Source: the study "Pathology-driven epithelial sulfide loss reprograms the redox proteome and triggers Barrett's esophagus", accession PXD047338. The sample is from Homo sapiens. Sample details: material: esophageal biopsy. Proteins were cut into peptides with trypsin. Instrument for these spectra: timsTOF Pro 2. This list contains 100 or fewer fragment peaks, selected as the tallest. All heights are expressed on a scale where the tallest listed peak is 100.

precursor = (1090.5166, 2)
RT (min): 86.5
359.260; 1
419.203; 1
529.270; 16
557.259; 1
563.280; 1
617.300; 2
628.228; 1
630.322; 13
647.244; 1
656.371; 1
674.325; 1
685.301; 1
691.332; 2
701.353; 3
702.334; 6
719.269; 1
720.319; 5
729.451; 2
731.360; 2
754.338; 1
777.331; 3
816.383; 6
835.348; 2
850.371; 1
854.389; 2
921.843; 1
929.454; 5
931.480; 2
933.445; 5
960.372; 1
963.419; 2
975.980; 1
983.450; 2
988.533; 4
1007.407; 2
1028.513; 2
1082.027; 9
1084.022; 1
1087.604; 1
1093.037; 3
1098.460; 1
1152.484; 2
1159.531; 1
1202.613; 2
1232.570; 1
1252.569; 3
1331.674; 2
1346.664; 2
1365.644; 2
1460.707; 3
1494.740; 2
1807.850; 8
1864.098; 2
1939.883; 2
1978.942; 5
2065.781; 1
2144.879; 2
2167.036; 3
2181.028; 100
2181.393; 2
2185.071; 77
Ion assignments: 529.27 -> y4 | 557.26 -> b6 | 630.32 -> y5 | 701.35 -> y6 | 720.32 -> b7 | 777.33 -> b8 | 816.38 -> y7 | 929.45 -> y8 | 1152.48 -> b11 | 1346.66 -> y11 | 1460.71 -> y13 | 1807.85 -> y16
Peptide call: SDLGPSYGGW(+3.99)QVLDATPQER
Confidence: good, 90%
Mods: oxidation to kynurenine on W10; Share of listed intensity explained: 20%; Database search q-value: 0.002; Source protein: Protein-glutamine gamma-glutamyltransferase E (TGM3, Q08188); Neutral mass: 2179.019 Da; Order not shown by the fragments: S1-G4, P5-S6, W10-Q11, P17-R20